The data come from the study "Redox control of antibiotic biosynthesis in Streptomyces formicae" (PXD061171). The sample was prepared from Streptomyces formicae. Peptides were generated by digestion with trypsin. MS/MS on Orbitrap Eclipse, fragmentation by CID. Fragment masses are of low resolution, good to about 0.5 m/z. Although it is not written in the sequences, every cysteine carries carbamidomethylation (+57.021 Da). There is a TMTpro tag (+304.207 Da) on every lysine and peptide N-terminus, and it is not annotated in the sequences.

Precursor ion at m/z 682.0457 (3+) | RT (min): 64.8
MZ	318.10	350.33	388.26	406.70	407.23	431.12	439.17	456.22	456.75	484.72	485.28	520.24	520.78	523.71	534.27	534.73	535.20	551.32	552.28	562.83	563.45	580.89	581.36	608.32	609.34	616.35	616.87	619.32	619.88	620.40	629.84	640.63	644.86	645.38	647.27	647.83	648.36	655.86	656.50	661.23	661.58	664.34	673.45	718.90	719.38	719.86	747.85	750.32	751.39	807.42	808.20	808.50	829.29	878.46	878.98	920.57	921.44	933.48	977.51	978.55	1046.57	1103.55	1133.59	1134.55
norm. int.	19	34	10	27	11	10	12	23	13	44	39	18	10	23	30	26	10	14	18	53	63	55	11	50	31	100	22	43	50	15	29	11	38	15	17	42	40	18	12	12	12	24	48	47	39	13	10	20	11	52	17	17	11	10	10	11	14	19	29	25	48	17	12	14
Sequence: AGHEIVGVGIGAAGYVNR
Est. probability: 0.99
Other possibilities: nothing close
Modified residues: only the fixed ones | Chemical formula: C84[13C]7H147N25[15N]2O26 | Monoisotopic mass: 2043.1186 Da | Precursor error: -1.6 ppm | Matched intensity: 41% | Cleavages seen: 12 of 17 | Protein: Glucokinase (KY5_2111c, A0A291Q5Y2) | Order taken from the database: A1-E4, N17-R18
Ions assigned: 562.83 b9^2+, 807.42 y8, 608.32 y5, 673.45 y14^2+, 718.90 b13^2+, 484.72 b7^2+, 619.32 b10^2+, 647.83 b11^2+, 350.33 b4^2+, 534.27 b8^2+ or y4-NH3, 977.51 y10, 406.70 b5^2+, 456.22 b6^2+, 616.87 y13^2+, 750.32 y7, 552.28 b3-H2O, 551.32 y4, 1133.59 y12, 920.57 y9, 751.39 y7 iso1, 829.29 b15^2+, 747.85 b14^2+, 878.46 b16^2+, 388.26 y3